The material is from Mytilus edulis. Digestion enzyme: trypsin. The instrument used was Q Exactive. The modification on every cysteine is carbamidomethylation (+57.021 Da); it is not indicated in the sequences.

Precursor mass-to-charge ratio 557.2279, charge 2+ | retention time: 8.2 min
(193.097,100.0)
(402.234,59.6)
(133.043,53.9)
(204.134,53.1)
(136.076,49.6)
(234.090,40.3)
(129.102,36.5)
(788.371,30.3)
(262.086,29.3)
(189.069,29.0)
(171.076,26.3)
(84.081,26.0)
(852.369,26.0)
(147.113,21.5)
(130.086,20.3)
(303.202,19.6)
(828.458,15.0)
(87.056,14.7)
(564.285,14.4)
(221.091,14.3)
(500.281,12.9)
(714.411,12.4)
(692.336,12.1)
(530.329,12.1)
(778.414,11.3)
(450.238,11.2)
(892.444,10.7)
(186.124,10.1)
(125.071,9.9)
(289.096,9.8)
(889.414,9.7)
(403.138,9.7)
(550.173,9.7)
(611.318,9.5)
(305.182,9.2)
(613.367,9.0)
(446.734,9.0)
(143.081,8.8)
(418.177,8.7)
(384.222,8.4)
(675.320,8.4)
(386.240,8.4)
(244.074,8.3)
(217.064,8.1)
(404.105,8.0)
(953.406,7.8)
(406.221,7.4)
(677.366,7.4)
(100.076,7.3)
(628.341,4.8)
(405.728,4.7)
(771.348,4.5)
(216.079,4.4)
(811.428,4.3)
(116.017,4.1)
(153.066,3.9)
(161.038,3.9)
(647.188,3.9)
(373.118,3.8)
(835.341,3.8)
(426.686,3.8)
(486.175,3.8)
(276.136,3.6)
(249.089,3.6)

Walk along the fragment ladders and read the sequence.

Precursor m/z = 557.2279, charge = 2+, neutral mass = 1112.441 Da.

y ladder as read from the C-terminus, with water plus a proton (19.018) as the base:
y1 147.113: +128.095 = K
y2 204.134: +57.021 = G
y3 303.202: +99.068 = V
y4 450.238: +147.036 = M(+15.99)
y5 564.285: +114.047 = N
y6 692.336: +128.051 = Q
y7 852.369: +160.033 = C(+57.02)
y8 953.406: +101.037 = T
What remains between the final y ion and the whole peptide (MH+)? 160.04 = C(+57.02)

Stepping through the b ions from the N-terminus, beginning from a proton (1.007):
b2 262.086: +261.079 = a gap that could be C(+57.02) + T, or M(+15.99) + N
b4 550.173: +288.087 = a gap that could be C(+57.02) + Q

For the matched peptide, CTCQNM[Oxidation]VGK, the calculated mass is 1112.441 Da.

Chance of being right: 0.99
Annotation: 84.081 = immonium K-NH3, 87.056 = immonium N, 129.102 = y(1)-H2O, 130.086 = y(1)-NH3, 133.043 = a(1), 147.113 = y(1), 186.124 = y(2)-H2O, 204.134 = y(2), 234.090 = a(2), 244.074 = b(2)-H2O, 262.086 = b(2), 303.202 = y(3), 386.240 = y(4)-CH4SO, 403.138 = int(CQN), 404.105 = b(3)-H2O, 418.177 = y(7)-NH3^2, 426.686 = y(7)^2, 450.238 = y(4), 500.281 = y(5)-CH4SO, 550.173 = b(4), 564.285 = y(5), 628.341 = y(6)-CH4SO, 647.188 = b(5)-NH3, 675.320 = y(6)-NH3, 692.336 = y(6), 788.371 = y(7)-CH4SO, 835.341 = y(7)-NH3, 852.369 = y(7), 889.414 = y(8)-CH4SO, 953.406 = y(8)
Probably co-isolated: GYNTM[Oxidation]KPGTK (2+, m/z 556.77): 221.091 = b(2), 305.182 = y(3), 402.234 = y(4), 530.329 = y(5), 677.366 = y(6), 778.414 = y(7)